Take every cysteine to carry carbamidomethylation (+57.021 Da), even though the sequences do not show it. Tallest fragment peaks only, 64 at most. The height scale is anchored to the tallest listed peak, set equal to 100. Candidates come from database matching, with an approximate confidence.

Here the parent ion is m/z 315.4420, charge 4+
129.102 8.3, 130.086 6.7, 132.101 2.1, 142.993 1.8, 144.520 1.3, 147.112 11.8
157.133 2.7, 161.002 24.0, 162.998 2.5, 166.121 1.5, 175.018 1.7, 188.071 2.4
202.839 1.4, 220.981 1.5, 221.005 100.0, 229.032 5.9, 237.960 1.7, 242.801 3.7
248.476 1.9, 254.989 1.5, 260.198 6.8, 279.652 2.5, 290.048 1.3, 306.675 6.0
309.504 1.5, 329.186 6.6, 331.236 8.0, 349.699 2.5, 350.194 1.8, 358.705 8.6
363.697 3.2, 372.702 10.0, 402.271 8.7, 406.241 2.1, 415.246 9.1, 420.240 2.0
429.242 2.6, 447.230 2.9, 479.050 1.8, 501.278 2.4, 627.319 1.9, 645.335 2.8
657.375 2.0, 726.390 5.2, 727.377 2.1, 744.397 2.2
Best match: KERSGVSLAALK
Estimated confidence: firm
PTMs: none
Order not fixed by the main ion series: K1-S4
Fragment annotation: y1 = 147.112, y2 = 260.198, y3 = 331.236, y3(2+) = 166.121, y4 = 402.271, b4 = 501.278, b5(2+) = 279.652, b6 = 657.375, b6(2+) = 329.186, b7 = 744.397, b7(2+) = 372.702, b8(2+) = 429.242, y1-H2O = 129.102, y1-NH3 = 130.086, b7-H2O = 726.390, b7-NH3 = 727.377, b7-H2O(2+) = 363.697, b8-H2O(2+) = 420.240

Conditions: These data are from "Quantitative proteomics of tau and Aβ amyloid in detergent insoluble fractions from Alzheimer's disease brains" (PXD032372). Taxon: Homo sapiens. For digestion, Lys-N was used. Mass spectrometer: Orbitrap Eclipse. Fragmentation method: HCD.